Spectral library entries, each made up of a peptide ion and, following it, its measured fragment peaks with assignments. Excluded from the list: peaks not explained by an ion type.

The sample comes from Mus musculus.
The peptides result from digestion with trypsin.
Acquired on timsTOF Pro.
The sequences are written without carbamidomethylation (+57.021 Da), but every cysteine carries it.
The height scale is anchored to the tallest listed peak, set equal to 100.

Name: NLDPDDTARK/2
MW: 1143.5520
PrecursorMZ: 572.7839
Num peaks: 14
326.136 2 b3-NH3
343.161 6 b3
392.700 1 y7-H2O(2+)
443.143 1 int. DPDD
475.298 5 y4
590.326 10 y5
656.302 1 int. PDDTAR
705.353 11 y6
784.391 4 y7-H2O
785.382 7 y7-NH3
802.405 100 y7
899.427 5 y8-H2O
917.431 48 y8
1030.523 5 y9
Confidence in the match: almost certain

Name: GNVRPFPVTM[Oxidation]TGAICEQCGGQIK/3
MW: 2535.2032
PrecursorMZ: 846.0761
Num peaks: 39
427.240 7 b4
445.276 6 y4
502.299 16 y5
558.288 8 b10(2+)
662.330 22 y6
664.335 6 b13-NH3(2+)
671.361 26 b6
790.384 26 y7
867.483 38 b8
919.431 26 y8
950.516 7 b9-H2O
968.529 21 b9
1055.492 5 y19(2+)
1079.460 100 y9
1097.550 20 b10-H2O
1115.566 5 b10
1139.001 5 b21(2+)
1192.549 60 y10
1216.611 21 b11
1255.628 32 b12-H2O
1263.576 13 y11
1273.634 40 b12
1316.671 10 a13
1320.608 14 y12
1326.659 10 b13-H2O
1344.673 99 b13
1421.651 11 y13
1429.764 15 a14
1439.737 12 b14-H2O
1457.760 65 b14
1568.683 13 y14
1617.785 18 b15
1669.740 24 y15
1746.828 16 b16
1865.857 18 y17
1874.903 19 b17
2034.927 10 b18
2259.015 4 b21-H2O
2390.110 25 b22
Confidence in the match: almost certain